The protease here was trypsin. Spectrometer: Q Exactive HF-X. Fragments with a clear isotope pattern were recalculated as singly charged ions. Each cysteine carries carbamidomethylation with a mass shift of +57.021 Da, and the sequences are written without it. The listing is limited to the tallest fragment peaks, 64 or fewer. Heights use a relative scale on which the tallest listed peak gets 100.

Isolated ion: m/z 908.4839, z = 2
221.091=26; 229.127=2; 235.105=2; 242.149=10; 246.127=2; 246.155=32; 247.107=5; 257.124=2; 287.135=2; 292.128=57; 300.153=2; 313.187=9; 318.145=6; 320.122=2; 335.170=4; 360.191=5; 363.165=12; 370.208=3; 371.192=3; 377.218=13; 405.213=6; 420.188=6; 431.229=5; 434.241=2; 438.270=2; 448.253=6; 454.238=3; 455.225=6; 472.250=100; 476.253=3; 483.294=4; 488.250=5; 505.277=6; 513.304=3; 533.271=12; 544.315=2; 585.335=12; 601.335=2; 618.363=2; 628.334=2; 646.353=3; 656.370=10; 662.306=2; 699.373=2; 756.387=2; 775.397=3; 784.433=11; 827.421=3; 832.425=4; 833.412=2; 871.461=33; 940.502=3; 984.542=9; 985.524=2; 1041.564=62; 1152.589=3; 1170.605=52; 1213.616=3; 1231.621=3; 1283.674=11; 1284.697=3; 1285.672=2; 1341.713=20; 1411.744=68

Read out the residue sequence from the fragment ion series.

The precursor ion at m/z 908.4839 carries charge 2+, so its neutral mass is 1814.953 Da.

y series, reading in from the C-terminus, initial value water plus a proton (19.018):
y2 246.155: +227.137 = a gap (could be A + R, or L/I + N, or Q + V, in either order)
y4 472.250: +226.095 = a gap (could be E + P, in either order)
y5 585.335: +113.085 = L/I
y6 656.370: +71.035 = A
y7 784.433: +128.063 = Q
y8 871.461: +87.028 = S
y9 984.542: +113.081 = L/I
y10 1041.564: +57.022 = G
y11 1170.605: +129.041 = E
y 1411.744: +241.139 = a gap (could be L/I + Q, in either order)
From the end of the y ladder to the whole peptide (MH+): 404.22 = a gap that this step does not resolve

The b series is read from the N-terminus and starts from a proton (1.007):
b2 221.091: +220.084 = a gap (could be G + Y, in either order)
b3 292.128: +71.037 = A
b4 405.213: +113.085 = L/I
b5 476.253: +71.040 = A
b6 533.271: +57.018 = G
b7 646.353: +113.082 = L/I
b8 775.397: +129.044 = E
b9 832.425: +57.028 = G
b 1231.621: +399.196 = a gap that this step does not resolve

Partial sequence: (220.084 Da)ALAGLEGLSQAL(226.095 Da)(227.137 Da). Leu and Ile weigh the same, so both are written L.

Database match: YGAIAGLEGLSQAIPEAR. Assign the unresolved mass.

Gap 220.084 -> YG (220.085)
Gap 226.095 -> PE (226.095)
Gap 227.137 -> AR (227.138)
The peptide's calculated mass is 1814.953 Da.

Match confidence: very strong, 99%
Explained peaks:
221.091  b2
229.127  y2-NH3
242.149  internal-GAI
246.155  y2
287.135  internal-SQA
292.128  b3
300.153  internal-GLE
313.187  internal-QAI
371.192  internal-AGLE
377.218  a4
405.213  b4
448.253  a5
454.238  y4-H2O
455.225  y4-NH3
472.250  y4
476.253  b5
505.277  a6
533.271  b6
585.335  y5
618.363  a7
646.353  b7
656.370  y6
775.397  b8
784.433  y7
832.425  b9
871.461  y8
984.542  y9
1041.564  y10
1152.589  y11-H2O
1170.605  y11
1213.616  b13-H2O
1231.621  b13
1411.744  y14